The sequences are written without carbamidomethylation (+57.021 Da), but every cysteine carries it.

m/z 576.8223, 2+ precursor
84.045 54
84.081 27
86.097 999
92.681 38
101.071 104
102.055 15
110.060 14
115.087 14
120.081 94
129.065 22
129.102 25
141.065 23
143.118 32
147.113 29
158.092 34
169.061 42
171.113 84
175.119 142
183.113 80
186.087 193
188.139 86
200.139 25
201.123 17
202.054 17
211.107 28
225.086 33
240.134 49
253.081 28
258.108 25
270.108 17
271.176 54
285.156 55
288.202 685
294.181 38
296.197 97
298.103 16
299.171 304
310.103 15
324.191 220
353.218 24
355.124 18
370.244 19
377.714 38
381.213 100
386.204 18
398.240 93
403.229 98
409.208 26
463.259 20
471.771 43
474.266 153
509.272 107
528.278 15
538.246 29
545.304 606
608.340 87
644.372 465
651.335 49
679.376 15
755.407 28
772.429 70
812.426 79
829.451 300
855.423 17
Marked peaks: 175.119: y1 +R; 288.202: y2 +L; 403.229: y3 +D; 474.266: y4 +A; 545.304: y5 +A; 644.372: y6 +V; 772.429: y7 +Q; 829.451: y8 +G; 471.771: y9++ +I; 211.107: b2 +[Gln->pyro-Glu]-QV; 324.191: b3 +I; 381.213: b4 +G; 509.272: b5 +Q; 608.340: b6 +V; 679.376: b7 +A; 158.092: y1-NH3; 271.176: y2-NH3; 386.204: y3-NH3; 528.278: y5-NH3; 755.407: y7-NH3; 377.714: y7-H2O++; 812.426: y8-NH3; 463.259: y9-NH3++; 84.045: a1; 183.113: a2; 296.197: a3; 353.218: a4; 143.118: int. IG-CO; 171.113: int. IG; 186.087: int. GQ; 258.108: int. AAD; 285.156: int. GQV; 299.171: int. IGQ; 398.240: int. VIGQ; 86.097: L/I immonium; 101.071: Q immonium
ID: [Gln->pyro-Glu]-QVIGQVAADLR
Chance of being right: 99%
Modifications: cyclisation to pyroglutamate on the N-terminus | Precursor error: +0.2 ppm | Explained intensity: 87% | Measured neutral mass: 1151.630 Da

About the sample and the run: The sample: method: data-dependent acquisition. The digest was prepared with trypsin. The method of fragmentation was HCD.